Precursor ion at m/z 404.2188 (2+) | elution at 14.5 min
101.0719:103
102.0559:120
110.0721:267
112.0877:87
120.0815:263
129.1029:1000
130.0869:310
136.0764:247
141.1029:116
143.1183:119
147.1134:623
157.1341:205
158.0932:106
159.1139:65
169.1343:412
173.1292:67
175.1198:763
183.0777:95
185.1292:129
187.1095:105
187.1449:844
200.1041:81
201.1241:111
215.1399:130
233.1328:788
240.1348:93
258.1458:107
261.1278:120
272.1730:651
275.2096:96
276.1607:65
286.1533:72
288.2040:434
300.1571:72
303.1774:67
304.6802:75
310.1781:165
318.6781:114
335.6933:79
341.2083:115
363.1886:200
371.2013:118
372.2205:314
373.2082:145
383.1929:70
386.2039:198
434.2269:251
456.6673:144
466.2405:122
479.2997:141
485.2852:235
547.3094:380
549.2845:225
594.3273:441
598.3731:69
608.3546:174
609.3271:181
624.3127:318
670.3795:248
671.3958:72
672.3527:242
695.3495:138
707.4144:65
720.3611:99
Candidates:
#1 M(ox)ILASEK, probability 99%
Elemental formula: C34H62N8O12S; Calculated mass: 806.4208 Da; Precursor error: +2.8 ppm; Backbone bonds with an ion: 4 of 6; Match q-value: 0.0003; Source protein: Pre-mRNA-splicing factor ATP-dependent RNA helicase DHX16 (DHX16, O60231); Protein positions: 827-833; Taxon: Homo sapiens; Measured neutral mass: 806.423 Da
What each peak is: 102.0559 (Imm-E) | 129.1029 (y(1)-H2O) | 130.0869 (y(1)-NH3) | 147.1134 (y(1)) | 233.1328 (a(2)) | 258.1458 (y(2)-H2O) | 261.1278 (b(2)) | 363.1886 (y(3)) | 372.2205 (precursor-CH4SO(2+)) | 434.2269 (y(4)) | 547.3094 (y(5))

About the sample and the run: The origin of the sample is Homo sapiens. Experimental condition: strain: U-2 OS; material: cells. Enzymatic digestion was performed using trypsin. Mass spectrometer Q Exactive HF, fragmentation HCD.